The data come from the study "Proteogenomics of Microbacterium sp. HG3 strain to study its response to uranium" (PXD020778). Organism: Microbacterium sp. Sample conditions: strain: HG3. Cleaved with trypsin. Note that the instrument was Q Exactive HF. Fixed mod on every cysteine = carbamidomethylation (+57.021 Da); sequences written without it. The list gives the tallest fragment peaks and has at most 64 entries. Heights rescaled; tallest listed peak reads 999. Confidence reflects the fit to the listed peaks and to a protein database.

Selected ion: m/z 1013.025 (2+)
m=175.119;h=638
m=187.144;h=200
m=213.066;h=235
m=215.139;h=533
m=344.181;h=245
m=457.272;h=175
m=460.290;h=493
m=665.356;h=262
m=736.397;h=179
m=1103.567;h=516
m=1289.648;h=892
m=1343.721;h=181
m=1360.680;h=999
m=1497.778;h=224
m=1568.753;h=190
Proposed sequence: TLELAHAWTQDAIDALTR
Conf.: 90%
Competing matches: none
Mods: none | Explained intensity: 86% | Measured neutral mass: 2024.035 Da | Residues the ladder does not order: T1-L2, A5-H6, T9-D14, A15-T17
Peak annotations:
175.119 y(1)
187.144 a(2)
215.139 b(2)
344.181 b(3)
457.272 b(4)
460.290 y(4)
665.356 b(6)
736.397 b(7)
1103.567 y(10)
1289.648 y(11)
1360.680 y(12)